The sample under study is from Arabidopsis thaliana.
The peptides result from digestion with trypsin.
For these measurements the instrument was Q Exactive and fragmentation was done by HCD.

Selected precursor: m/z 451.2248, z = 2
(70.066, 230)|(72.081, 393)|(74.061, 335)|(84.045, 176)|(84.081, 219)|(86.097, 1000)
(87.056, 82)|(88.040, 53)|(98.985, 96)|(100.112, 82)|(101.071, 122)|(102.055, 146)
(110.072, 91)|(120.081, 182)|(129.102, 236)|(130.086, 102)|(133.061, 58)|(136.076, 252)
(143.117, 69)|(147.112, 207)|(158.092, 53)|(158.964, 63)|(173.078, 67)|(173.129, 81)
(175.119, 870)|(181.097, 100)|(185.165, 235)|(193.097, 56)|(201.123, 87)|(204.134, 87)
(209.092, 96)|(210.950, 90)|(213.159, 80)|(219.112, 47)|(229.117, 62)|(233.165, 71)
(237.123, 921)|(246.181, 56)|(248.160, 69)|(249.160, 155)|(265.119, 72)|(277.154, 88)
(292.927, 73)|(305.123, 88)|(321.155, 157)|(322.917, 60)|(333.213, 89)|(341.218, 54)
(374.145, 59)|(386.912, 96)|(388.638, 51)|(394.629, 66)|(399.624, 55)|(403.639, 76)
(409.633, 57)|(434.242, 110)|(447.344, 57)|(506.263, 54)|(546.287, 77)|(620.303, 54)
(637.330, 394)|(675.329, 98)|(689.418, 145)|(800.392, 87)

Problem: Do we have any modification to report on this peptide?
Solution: No, none.

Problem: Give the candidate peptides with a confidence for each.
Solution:
1. TYNYNVK [85%]

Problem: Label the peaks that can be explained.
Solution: {"72.081": "V immonium", "74.061": "a(1)", "84.081": "K-NH3 immonium", "87.056": "N immonium", "129.102": "y(1)-H2O", "130.086": "y(1)-NH3", "136.076": "Y immonium", "147.112": "y(1)", "237.123": "a(2)", "246.181": "y(2)", "265.119": "b(2)", "506.263": "y(4)-NH3", "620.303": "y(5)-NH3", "637.330": "y(5)", "800.392": "y(6)"}

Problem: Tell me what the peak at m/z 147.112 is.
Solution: That's y(1) at m/z 147.112, in other words the last residue (K), charge 1+.

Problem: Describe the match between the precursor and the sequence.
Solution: By calculation the m/z is 451.2243, which means an error of +1.0 ppm.

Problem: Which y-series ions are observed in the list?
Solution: y1, y2, y5 and y6.